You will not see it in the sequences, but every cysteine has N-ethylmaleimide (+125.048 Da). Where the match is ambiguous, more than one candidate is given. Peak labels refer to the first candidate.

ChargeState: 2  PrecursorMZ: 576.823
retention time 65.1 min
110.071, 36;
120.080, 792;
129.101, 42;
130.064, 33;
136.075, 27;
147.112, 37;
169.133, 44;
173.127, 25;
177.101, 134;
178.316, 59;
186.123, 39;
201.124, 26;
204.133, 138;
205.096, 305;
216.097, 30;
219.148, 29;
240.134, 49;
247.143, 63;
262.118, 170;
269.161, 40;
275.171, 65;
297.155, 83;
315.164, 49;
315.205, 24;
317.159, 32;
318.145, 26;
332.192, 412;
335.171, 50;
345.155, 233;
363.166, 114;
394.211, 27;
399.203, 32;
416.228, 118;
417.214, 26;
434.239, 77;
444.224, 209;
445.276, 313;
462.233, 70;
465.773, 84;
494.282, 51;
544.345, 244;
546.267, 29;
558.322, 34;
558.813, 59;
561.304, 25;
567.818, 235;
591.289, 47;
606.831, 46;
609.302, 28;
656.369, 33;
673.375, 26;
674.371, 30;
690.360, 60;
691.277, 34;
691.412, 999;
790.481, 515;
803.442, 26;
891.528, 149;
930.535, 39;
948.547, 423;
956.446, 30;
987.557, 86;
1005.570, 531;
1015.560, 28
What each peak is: Imm-F (120.08) | y1-H2O (129.10) | y1 (147.11) | int(TV-CO) (173.13) | a2 (177.10) | y2-H2O (186.12) | int(TV) (201.12) | y2 (204.13) | b2 (205.10) | int(GGT) (216.10) | int(VF-CO) (219.15) | int(VF) (247.14) | b3 (262.12) | y3 (275.17) | y4-NH3 (315.16) | y4 (332.19) | a4 (335.17) | b4-H2O (345.16) | b4 (363.17) | a5 (434.24) | b5-H2O (444.22) | y5 (445.28) | b5 (462.23) | y10-H2O 2+ (465.77) | y11-H2O 2+ (494.28) | y6 (544.35) | prec-H2O 2+ (567.82) | b6-H2O (591.29) | b6 (609.30) | b7-H2O (690.36) | y7 (691.41) | y8 (790.48) | b8-H2O (803.44) | y9 (891.53) | y10-H2O (930.54) | y10 (948.55) | y11-H2O (987.56) | y11 (1005.57)
Call: FGGTVFVIGAGK
Reliability: 0.99
Molecular formula: C55H85N13O14 | Theoretical neutral mass: 1151.6339 Da | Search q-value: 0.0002 | Observed mass: 1151.631 Da | Residues the ladder does not order: none

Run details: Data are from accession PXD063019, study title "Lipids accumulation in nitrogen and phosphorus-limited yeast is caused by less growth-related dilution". The study covers Yarrowia lipolytica and Rhodotorula toruloides. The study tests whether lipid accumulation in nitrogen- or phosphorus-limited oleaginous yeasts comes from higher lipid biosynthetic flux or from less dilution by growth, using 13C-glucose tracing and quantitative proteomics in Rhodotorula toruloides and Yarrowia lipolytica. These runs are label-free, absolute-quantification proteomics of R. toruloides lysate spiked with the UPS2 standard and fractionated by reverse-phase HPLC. Digestion enzyme: trypsin. The method of fragmentation was HCD.